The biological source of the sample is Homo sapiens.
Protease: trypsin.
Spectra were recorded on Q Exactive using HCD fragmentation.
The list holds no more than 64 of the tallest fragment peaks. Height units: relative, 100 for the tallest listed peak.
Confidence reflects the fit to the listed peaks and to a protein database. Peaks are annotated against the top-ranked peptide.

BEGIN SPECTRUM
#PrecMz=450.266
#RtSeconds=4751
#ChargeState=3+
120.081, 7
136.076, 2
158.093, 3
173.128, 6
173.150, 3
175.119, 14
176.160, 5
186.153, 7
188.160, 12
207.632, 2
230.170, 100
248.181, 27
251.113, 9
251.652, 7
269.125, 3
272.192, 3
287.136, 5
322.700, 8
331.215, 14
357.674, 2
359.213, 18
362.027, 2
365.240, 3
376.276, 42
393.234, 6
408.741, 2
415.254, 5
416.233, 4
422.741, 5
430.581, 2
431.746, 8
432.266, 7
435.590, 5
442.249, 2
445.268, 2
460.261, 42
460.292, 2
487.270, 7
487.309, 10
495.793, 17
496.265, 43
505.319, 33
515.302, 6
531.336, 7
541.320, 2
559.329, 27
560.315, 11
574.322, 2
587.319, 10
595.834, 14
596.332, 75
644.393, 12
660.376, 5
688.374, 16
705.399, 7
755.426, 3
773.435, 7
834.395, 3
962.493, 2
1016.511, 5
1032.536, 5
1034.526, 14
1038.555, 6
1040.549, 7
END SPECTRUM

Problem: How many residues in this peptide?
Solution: Peptide length = 7 residues.

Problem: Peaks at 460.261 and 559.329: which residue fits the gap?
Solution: That is a gap of 99.068, so it matches valine (V) (residue mass 99.068).

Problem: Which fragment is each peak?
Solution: y1 +K(+229.16) (376.276); y2 +E (505.319); y3++ +R (331.215); y5++ +VE (445.268); y6++ +T (495.793); b1 +(+229.16)-E (359.213); b2 +T (460.261); b3 +V (559.329); b4 +E (688.374); b5++ +R (422.741); y2-H2O (487.309); y3-NH3 (644.393); y3-NH3++ (322.700); y4-NH3 (773.435); b2-H2O (442.249); b3-H2O (541.320); a2 (432.266); a3 (531.336); a4 (660.376); intact tag (230.170)

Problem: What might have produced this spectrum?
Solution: (+229.16)-ETVEREK(+229.16) - secure

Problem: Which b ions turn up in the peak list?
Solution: b1, b2, b3, b4 and b5.

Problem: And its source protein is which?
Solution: Ezrin (EZR, P15311), residues 331 to 337.

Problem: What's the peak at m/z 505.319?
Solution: You are looking at y2 at m/z 505.319, which corresponds to the last 2 residues (EK), charge 1+.

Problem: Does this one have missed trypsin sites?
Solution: Missed after R5; count 1.